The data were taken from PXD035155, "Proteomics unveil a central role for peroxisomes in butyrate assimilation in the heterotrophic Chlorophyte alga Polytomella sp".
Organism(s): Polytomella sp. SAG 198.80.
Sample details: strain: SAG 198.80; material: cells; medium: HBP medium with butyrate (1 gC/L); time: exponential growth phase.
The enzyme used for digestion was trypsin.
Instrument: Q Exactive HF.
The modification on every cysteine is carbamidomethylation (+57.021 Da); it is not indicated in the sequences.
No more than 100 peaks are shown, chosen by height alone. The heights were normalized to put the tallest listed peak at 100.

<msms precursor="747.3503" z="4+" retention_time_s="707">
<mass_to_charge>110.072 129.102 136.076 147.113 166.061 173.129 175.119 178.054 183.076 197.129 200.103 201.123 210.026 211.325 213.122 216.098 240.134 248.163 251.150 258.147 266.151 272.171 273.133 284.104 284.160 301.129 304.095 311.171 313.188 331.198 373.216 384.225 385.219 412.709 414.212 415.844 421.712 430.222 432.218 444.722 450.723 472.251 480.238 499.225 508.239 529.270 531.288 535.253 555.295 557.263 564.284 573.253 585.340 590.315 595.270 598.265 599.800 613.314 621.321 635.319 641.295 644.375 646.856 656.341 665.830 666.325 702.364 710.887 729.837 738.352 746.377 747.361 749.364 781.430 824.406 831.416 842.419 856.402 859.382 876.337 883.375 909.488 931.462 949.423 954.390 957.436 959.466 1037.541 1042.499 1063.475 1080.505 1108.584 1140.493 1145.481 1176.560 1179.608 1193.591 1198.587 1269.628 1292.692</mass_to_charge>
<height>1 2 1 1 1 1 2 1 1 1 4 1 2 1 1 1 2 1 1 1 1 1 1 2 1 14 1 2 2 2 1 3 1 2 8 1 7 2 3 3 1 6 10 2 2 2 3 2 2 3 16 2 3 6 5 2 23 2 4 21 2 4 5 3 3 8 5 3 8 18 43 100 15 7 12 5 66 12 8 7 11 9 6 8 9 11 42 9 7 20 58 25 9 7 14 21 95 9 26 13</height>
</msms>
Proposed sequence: TVVHQHEGAPAAAPVSSSDGMDPCISHTK
Assignment confidence: 0.90
Chemical formula: C124H196N38O44S2
Mass error: +0.4 ppm
Explained intensity: 31%
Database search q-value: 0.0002
Protein: CHCH domain-containing protein (PPAR00522_LOCUS16366, A0A7S0YJP9)
Order not fixed by the main ion series: T1-V2, V3-H6, P10-A11, P14-D19, G20-M21, P23-C24
What each peak is: 147.113 [y1], 248.163 [y2], 385.219 [y3], 472.251 [y4], 585.340 [y5], 842.419 [y7], 421.712 [y7++], 957.436 [y8], 573.253 [y10++], 859.382 [y16++], 201.123 [b2], 702.364 [b6], 831.416 [b7], 444.722 [b8++], 959.466 [b9], 480.238 [b9++], 564.284 [b11++], 1198.587 [b12], 599.800 [b12++], 1269.628 [b13], 635.319 [b13++], 129.102 [y1-H2O], 284.160 [y5-H2O++], 824.406 [y7-H2O], 412.709 [y7-H2O++], 173.129 [a2], 240.134 [int(APA)], 304.095 [int(DGM)], 311.171 [int(APAA)], 110.072 [H immonium]